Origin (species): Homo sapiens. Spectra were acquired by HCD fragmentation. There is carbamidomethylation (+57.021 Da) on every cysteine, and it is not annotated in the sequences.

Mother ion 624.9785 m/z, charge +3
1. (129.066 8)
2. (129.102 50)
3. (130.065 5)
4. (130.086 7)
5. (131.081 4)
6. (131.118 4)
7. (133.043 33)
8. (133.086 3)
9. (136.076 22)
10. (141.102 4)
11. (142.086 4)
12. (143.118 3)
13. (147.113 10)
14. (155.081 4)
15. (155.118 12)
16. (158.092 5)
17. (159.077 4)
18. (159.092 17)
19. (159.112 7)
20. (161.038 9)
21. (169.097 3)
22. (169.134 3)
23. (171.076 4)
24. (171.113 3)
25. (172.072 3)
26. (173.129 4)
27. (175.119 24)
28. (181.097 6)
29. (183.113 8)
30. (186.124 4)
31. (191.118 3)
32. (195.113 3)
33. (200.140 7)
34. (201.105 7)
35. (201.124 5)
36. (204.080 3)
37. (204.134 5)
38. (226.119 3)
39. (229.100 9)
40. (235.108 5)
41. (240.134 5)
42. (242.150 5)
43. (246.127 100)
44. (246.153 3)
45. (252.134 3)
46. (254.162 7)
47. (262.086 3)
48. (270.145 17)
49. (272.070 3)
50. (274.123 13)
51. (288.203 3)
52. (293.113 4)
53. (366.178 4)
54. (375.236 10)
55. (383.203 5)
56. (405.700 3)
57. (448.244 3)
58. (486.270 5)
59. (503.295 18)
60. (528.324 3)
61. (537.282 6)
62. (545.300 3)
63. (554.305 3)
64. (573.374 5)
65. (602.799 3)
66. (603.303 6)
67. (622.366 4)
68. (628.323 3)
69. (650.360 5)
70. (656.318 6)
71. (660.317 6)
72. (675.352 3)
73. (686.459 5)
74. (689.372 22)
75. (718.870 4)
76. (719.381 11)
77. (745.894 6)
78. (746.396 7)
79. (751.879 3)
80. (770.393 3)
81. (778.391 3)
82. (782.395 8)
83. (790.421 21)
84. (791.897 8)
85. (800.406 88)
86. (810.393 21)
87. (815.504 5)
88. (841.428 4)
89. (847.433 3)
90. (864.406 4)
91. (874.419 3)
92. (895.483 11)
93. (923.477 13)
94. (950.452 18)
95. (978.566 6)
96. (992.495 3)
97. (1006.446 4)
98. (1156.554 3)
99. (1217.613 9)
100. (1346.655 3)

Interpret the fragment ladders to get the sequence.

Neutral precursor mass: 1871.914 Da, from m/z 624.9785 at charge 3+.

The y series goes from the C-terminus, and its starting value is water plus a proton (19.018):
y1 175.119: +156.101 = R
y2 288.203: +113.084 = L/I
y3 375.236: +87.033 = S
y4 503.295: +128.059 = Q
y5 689.372: +186.077 = W
y6 790.421: +101.049 = T
y7 950.452: +160.031 = C(+57.02)
y 1217.613: +267.161 = a stretch that the mass alone does not identify
y 1346.655: +129.042 = E
Gap between the last y ion and the whole peptide (MH+): 526.27 = a stretch that the mass alone does not identify

b series | from N-terminus | start H+ (1.007):
b2 274.123: +273.116 = a gap, perhaps C(+57.02) + L/I, or S + W
b 656.318: +382.195 = a stretch that the mass alone does not identify
b 810.393: +154.075 = a gap, perhaps G + P
b 923.477: +113.084 = L/I

b 274.123 plus y 1346.655 differs from the neutral mass plus two protons by 253.15 = a gap, perhaps P + R

Reading, N- to C-terminus: [273.116 Da][253.15 Da]E[154.075 Da]LCTWQSLR (unresolved stretches are given as masses). Leu and Ile weigh the same, so both are written L.

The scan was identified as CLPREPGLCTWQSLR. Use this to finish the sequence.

273.116: C[Carbamidomethyl]L, 273.115 by calculation
253.15: PR, 253.154 by calculation
154.075: PG, 154.074 by calculation
Calculated mass 1871.913 Da; observed 1871.914 Da.

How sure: firm, 99%
Explained peaks: 246.127 (a2), 800.406 (y13^2), 133.043 (a1), 175.119 (y1), 689.372 (y5), 790.421 (y6), 810.393 (b7), 503.295 (y4), 950.452 (y7), 159.092 (imm(W)), 923.477 (b8), 274.123 (b2), 895.483 (a8), 375.236 (y3), 1217.613 (y10), 791.897 (y13-NH3^2), 782.395 (a7), 183.113 (internal SL-H2O), 254.162 (internal PR), 537.282 (internal PREPG), 656.318 (b5), 650.360 (internal PREPGL), 158.092 (y1-NH3), 201.124 (internal SL), 383.203 (internal PRE), 486.270 (y4-NH3), 155.081 (internal PG), 173.129 (internal SL-CO), 751.879 (y12^2), 405.700 (b7^2), 288.203 (y2), 628.323 (a5), 1346.655 (y11), 262.086 (internal CT), 171.113 (internal GL), 143.118 (internal GL-CO)